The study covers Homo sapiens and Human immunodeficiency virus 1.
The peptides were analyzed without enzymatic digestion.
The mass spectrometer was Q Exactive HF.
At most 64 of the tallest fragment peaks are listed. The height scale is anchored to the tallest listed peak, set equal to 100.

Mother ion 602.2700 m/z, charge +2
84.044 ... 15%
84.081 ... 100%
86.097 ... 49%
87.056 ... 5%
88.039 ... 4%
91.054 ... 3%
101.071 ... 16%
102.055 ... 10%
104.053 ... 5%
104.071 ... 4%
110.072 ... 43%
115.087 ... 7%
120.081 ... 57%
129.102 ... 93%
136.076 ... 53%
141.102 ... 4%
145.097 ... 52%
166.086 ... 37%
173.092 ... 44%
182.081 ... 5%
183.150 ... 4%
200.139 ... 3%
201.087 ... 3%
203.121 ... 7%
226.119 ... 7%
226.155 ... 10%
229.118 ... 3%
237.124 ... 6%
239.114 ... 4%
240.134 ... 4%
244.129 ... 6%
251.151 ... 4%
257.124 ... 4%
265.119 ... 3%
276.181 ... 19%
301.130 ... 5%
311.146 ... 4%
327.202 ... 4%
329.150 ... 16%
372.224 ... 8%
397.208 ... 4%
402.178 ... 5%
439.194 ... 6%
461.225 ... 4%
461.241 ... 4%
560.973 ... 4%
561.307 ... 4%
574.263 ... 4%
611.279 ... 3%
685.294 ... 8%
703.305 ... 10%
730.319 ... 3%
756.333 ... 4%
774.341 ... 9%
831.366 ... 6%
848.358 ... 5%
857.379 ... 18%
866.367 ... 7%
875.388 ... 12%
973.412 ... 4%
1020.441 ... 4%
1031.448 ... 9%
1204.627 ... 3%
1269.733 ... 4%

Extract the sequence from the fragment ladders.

With m/z 602.2700 and charge 2+, the precursor has a neutral mass of 1202.525 Da.

The y-ion series, read from the C-terminus, with a start of 19.018 (water plus a proton):
y1 166.086: +147.068 = F
y2 329.150: +163.064 = Y
y(n) 730.319: +401.169 = unidentified residues
y(n) 831.366: +101.047 = T
y(n) 1031.448: +200.082 = perhaps A + E (order unknown)
From the last y ion up to MH+: 172.08 = perhaps A + T (order unknown)

The b ions, taken from the N-terminus, build up from a proton (1.007):
b2 173.092: +172.085 = perhaps A + T (order unknown)
b3 244.129: +71.037 = A
b(n) 611.279: +367.150 = unidentified residues
b(n) 774.341: +163.062 = Y
b(n) 875.388: +101.047 = T
The gap from the last b ion to the whole peptide (MH+, less water) is 310.13, which corresponds to perhaps F + Y (order unknown)

Given the precursor mass, the b ion at 244.129 and the y ion at 831.366 break bonds that are 129.04 apart: E
Given the precursor mass, the b ion at 611.279 and the y ion at 730.319 break bonds that are 137.06 apart: H

That gives [gap 172.085]AETHYTYF; these steps do not settle the rest.

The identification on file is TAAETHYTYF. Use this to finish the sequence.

The gap of 172.085 is TA, calculated 172.085.
Total: 1202.524 Da calculated, 1202.525 Da from the precursor.

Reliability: high
Marked peaks: 84.044 imm(E-H2O); 102.055 imm(E); 110.072 imm(H); 120.081 imm(F); 136.076 imm(Y); 145.097 a2; 166.086 y1; 173.092 b2; 201.087 internal-AE; 226.119 b3-H2O; 237.124 internal-YT-CO; 239.114 internal-TH; 244.129 b3; 265.119 internal-YT; 301.130 internal-HY; 329.150 y2; 402.178 internal-THY; 439.194 internal-AETH; 611.279 b6; 730.319 y5; 756.333 b7-H2O; 774.341 b7; 831.366 y6; 857.379 b8-H2O; 875.388 b8; 1020.441 b9-H2O; 1031.448 y8